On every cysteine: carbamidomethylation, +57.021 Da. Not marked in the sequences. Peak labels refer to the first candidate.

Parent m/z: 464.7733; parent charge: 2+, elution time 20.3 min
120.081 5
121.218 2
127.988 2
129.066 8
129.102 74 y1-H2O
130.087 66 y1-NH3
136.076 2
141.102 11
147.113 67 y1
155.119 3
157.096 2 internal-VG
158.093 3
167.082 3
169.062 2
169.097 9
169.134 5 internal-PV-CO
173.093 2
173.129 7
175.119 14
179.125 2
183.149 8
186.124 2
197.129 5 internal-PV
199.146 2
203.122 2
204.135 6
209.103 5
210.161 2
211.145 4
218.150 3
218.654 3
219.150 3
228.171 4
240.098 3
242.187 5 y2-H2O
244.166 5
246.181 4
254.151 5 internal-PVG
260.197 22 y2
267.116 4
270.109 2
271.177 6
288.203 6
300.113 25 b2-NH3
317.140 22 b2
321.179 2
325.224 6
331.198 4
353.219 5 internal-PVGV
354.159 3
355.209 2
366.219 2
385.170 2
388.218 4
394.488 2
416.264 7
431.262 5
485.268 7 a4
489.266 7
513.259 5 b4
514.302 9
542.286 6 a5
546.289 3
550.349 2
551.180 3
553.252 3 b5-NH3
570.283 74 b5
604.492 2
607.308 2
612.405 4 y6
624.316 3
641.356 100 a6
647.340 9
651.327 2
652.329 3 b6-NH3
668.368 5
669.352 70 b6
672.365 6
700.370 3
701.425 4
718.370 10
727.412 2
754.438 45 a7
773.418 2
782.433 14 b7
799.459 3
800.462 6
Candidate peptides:
1. CRPVGVLK	0.98
Modified residues: only the fixed ones; Matched intensity: 70%; Bond coverage: 5 of 7; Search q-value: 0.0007; Protein match: Inorganic pyrophosphatase (ppa, B4F297)
Likely interfering peptide: LPATDGQVK, 2+, precursor 464.76. Ions: b2 211.145, y2 246.181, y4 431.262, y5 546.289, y6 647.340, y7 718.370

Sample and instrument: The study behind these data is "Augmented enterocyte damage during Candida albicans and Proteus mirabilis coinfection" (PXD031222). The study covers Candida albicans and Proteus mirabilis HI4320. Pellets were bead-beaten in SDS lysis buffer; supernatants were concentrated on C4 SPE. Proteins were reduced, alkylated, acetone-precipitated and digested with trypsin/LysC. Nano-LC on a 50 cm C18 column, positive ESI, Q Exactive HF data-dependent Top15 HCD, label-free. The digest was prepared with trypsin. Tandem mass spectra were obtained on Q Exactive HF.